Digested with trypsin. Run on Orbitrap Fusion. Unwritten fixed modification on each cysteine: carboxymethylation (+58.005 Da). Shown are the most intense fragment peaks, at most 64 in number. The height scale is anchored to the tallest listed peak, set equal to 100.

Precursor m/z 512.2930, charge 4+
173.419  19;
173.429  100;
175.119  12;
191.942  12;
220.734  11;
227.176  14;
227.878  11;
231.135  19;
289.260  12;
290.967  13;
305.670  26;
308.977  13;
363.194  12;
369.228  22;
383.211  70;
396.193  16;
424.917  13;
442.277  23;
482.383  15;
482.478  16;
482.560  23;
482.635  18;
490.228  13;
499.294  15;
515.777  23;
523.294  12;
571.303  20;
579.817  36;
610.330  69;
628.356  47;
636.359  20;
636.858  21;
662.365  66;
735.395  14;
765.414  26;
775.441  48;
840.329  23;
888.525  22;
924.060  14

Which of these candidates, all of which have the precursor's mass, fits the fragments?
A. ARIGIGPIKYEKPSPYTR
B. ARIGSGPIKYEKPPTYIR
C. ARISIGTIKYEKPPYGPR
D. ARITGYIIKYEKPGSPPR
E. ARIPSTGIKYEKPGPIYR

D (ARITGYIIKYEKPGSPPR). Match counts for b and y ions: 1 for A, 1 for B, 1 for C, 12 for D and 1 for E.

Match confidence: 0.99
Marked peaks:
- 610.330: y6
- 662.365: b6
- 775.441: b7
- 579.817: y10++
- 765.414: y13-H2O++
- 305.670: y6++
- 515.777: y9++
- 442.277: b4
- 888.525: b8
- 369.228: y3
- 636.858: y11++ iso1
- 571.303: y10-NH3++
- 636.359: y11++
- 499.294: b5
- 227.176: internal-II
- 175.119: y1